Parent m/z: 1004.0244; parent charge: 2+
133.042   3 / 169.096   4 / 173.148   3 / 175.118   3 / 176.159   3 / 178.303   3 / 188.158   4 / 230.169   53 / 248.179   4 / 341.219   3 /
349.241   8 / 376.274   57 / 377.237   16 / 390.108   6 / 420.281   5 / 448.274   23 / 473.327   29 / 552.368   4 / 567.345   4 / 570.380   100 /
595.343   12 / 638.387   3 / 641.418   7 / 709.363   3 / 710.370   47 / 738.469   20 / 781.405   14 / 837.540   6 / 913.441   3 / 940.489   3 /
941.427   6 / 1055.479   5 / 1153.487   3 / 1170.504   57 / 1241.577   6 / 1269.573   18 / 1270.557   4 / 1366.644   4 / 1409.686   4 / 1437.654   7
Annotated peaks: 133.042: immonium C(cam) | 169.096: internal PA | 230.169: intact tag | 349.241: a1 | 376.274: y1 | 377.237: b1 | 390.108: internal C[Carbamidomethyl]ND | 420.281: a2 | 448.274: b2 | 473.327: y2 | 552.368: y3-H2O | 567.345: a3 | 570.380: y3 | 595.343: b3 | 641.418: y4 | 710.370: b4 | 738.469: y5 | 781.405: b5 | 837.540: y6 | 1055.479: b7 | 1153.487: b8-NH3 | 1170.504: b8 | 1241.577: a9 | 1269.573: b9 | 1437.654: b11
ID: [TMT6plex]-FAFDAC[Carbamidomethyl]NDVPAPPK[TMT6plex]
Confidence: 99%
Mods: a TMT 6/10/11-plex tag on the N-terminus, carbamidomethylation on C6 and a TMT 6/10/11-plex tag on K14
Formula: C86[13C]8H141N19[15N]2O25S
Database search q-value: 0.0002
Observed mass: 2006.034 Da
Residues the ladder does not order: C6-N7

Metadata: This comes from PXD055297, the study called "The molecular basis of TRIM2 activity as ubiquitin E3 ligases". The study's record names Homo sapiens and Mus musculus. enzyme=trypsin. Fragmentation: HCD.